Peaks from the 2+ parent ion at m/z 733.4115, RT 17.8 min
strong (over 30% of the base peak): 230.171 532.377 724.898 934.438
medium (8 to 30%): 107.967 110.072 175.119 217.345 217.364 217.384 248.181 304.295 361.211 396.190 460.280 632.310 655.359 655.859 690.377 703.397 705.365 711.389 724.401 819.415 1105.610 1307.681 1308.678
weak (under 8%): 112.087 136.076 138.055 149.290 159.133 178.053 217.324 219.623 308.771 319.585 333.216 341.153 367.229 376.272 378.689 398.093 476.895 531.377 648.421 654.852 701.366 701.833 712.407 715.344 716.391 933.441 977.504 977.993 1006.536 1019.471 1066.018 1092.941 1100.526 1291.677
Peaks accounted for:
ion	m/z
y1 +R	175.119
y2 +K[TMT6plex]	532.377
y6	1006.536
y7 +V	1105.610
b1 +[TMT6plex]-M	361.211
b2 +V	460.280
b4 +TE	690.377
b5 +E	819.415
b6 +D	934.438
a1	333.216
p-H2O^2	724.401
p-NH3^2	724.898
imm. R-NH3	112.087
whole tag	230.171
Candidate peptides:
1) [TMT6plex]-MVTEEDK[TMT6plex]R, confident
PTMs: a TMT 6/10/11-plex tag on the N-terminus and a TMT 6/10/11-plex tag on K7
Error: +4.9 ppm
Bond coverage: 6 of 7
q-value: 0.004
Measured neutral mass: 1464.808 Da
Cleavage: one end was not made by the enzyme
Residues whose order the peaks leave open: T3-E4

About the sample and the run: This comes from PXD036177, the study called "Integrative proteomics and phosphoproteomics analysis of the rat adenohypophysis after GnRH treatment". The sample is from Rattus norvegicus. Sample details: material: adenohypophysis; multiplexed conditions: negative control and GnRH (gonadorelin) treated. The digestion used trypsin. Instrument used: Q Exactive HF. Fragmentation used: HCD.